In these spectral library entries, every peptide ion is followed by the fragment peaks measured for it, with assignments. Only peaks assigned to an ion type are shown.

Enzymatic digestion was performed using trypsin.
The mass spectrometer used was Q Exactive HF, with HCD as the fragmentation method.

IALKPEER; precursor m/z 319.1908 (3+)
101.108	0.02 imm. K
102.056	0.02 imm. E
112.087	0.02 imm. R-NH3
157.134	0.38 a2
158.092	0.03 y1-NH3
175.119	0.23 y1
185.129	0.10 b2
199.108	0.03 internal PE-CO
227.102	0.05 internal PE
242.186	0.07 internal LK
265.632	0.06 y4++
286.154	0.02 y2-H2O
287.135	0.03 y2-NH3
304.161	0.27 y2
321.166	0.05 y5-NH3++
329.679	0.19 y5++
356.145	0.02 internal PEE
421.740	0.08 y7++
433.203	0.04 y3
513.231	0.06 y4-NH3
530.257	1.00 y4
641.325	0.02 y5-NH3
658.352	0.20 y5
Chance of being right: 99%

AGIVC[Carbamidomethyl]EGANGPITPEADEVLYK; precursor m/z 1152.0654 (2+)
147.112	0.13 y1
242.151	0.49 b3
310.175	0.20 y2
341.216	0.13 b4
347.097	0.14 internal C[Carbamidomethyl]EG
418.136	0.13 internal C[Carbamidomethyl]EGA
423.261	0.21 y3
542.207	0.13 internal PEADE
758.345	0.14 b8
1063.529	1.00 y9
1164.563	0.41 y10
1240.572	0.16 b13
1374.695	0.41 y12
1431.742	0.47 y13
1545.764	0.27 y14
1673.808	0.29 y16
Chance of being right: 99%

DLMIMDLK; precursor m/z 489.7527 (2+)
104.053	0.16 imm. M
129.102	0.12 y1-H2O
130.087	0.05 y1-NH3
147.113	0.12 y1
201.123	1.00 a2
217.136	0.16 internal LM-CO
229.118	0.23 b2
245.131	0.12 internal LM
247.074	0.05 internal MD
260.197	0.19 y2
360.158	0.13 b3
375.224	0.09 y3
506.264	0.14 y4
619.350	0.15 y5
750.391	0.19 y6
Chance of being right: 99%

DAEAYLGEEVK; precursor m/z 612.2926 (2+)
102.055	0.28 imm. E
129.102	0.07 y1-H2O
130.086	0.07 y1-NH3
136.076	0.26 imm. Y
147.113	0.16 y1
159.076	0.96 a2
169.061	0.03 b2-H2O
171.113	0.03 internal LG
173.092	0.10 internal AE-CO
183.076	0.04 internal AE-H2O
187.071	1.00 b2
201.087	0.18 internal AE
201.124	0.03 internal EV-CO
207.113	0.04 internal AY-CO
228.171	0.02 y2-H2O
229.119	0.02 internal EV
235.108	0.04 internal AY
246.181	0.17 y2
249.160	0.06 internal YL-CO
259.094	0.02 internal EE
272.125	0.04 internal AEA
277.156	0.03 internal YL
288.116	0.04 a3
298.103	0.07 b3-H2O
300.156	0.05 internal LGE
316.114	0.65 b3
346.139	0.03 internal EAY-H2O
357.213	0.07 y3-H2O
364.153	0.03 internal EAY
369.141	0.03 b4-H2O
375.223	0.09 y3
387.150	0.18 b4
415.180	0.04 internal GEEV
429.197	0.07 internal LGEE
504.269	0.04 y4
550.218	0.03 b5
561.288	0.49 y5
674.372	0.37 y6
819.428	0.02 y7-H2O
837.435	0.40 y7
908.472	0.37 y8
1019.498	0.05 y9-H2O
1037.512	0.13 y9
Chance of being right: 99%

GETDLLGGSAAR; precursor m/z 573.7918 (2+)
102.055	0.12 imm. E
143.118	0.05 internal LG-CO
158.093	0.06 y1-NH3
159.076	0.30 a2
171.113	0.07 internal LG
175.119	0.19 y1
187.072	0.49 b2
199.072	0.04 internal TD-H2O
199.180	0.06 internal LL-CO
203.102	0.12 internal ET-CO
217.082	0.13 internal TD
227.175	0.04 internal LL
231.097	0.14 internal ET
270.111	0.04 b3-H2O
288.120	0.05 b3
385.136	0.09 b4-H2O
403.148	0.05 b4
461.246	0.10 y5
488.235	0.07 a5
498.220	0.06 b5-H2O
516.229	0.06 b5
518.268	1.00 y6
631.352	0.64 y7
744.437	0.16 y8
859.459	0.14 y9
960.506	0.10 y10
Chance of being right: 99%

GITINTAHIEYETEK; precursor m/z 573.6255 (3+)
102.055	0.07 imm. E
110.072	0.13 imm. H
129.102	0.15 y1-H2O
130.086	0.10 y1-NH3
136.076	0.14 imm. Y
143.118	1.00 a2
147.113	0.16 y1
171.113	0.24 b2
187.144	0.46 internal IT-CO
197.129	0.04 internal IT-H2O
198.088	0.03 internal NT-H2O
200.140	0.02 internal IN-CO
209.103	0.04 internal AH
215.139	0.11 internal IT
216.098	0.06 internal NT
223.156	0.02 internal HI-CO
228.135	0.04 internal IN
243.133	0.02 internal IE
251.152	0.03 internal HI
254.150	0.06 b3-H2O
258.145	0.03 y2-H2O
272.161	0.03 b3
276.156	0.05 y2
287.133	0.02 internal NTA
311.169	0.03 internal TIN-H2O
322.186	0.02 internal AHI
329.182	0.05 internal TIN
377.203	0.08 y3
424.196	0.03 internal NTAH
488.232	0.02 y4-H2O
524.754	0.09 y8++
567.956	0.03 prec-NH3+++
610.799	0.04 y10++
659.301	0.04 y11-NH3++
659.802	0.05 y11-NH3++ 13C
667.814	0.18 y11++
669.309	0.04 y5
724.352	0.05 y12++
774.885	0.08 y13++
775.380	0.10 y13++ 13C
798.350	0.07 y6
911.428	0.09 y7
1031.457	0.03 y8-NH3
1048.492	0.11 y8
1119.522	0.04 y9
1334.606	0.02 y11
1335.620	0.03 y11 13C
Chance of being right: 99%